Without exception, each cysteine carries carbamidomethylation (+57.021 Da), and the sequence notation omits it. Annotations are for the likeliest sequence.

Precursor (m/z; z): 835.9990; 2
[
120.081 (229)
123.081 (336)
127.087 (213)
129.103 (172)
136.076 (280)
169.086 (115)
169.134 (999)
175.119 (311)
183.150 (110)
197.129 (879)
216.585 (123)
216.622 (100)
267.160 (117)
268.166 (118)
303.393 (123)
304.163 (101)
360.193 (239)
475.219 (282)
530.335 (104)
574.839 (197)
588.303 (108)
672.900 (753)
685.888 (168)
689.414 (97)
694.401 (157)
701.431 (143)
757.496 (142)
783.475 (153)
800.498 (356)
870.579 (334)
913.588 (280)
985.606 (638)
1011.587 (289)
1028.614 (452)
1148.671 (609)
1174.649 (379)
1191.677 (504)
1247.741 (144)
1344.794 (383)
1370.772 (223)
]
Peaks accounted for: no assignments
Likeliest peptide: none found
Neutral mass: 1669.983 Da

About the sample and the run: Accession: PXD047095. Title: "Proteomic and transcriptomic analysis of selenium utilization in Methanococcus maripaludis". Organism: Methanococcus maripaludis. Protein digestion was performed with trypsin. Fragmentation by HCD; spectra measured on Q Exactive.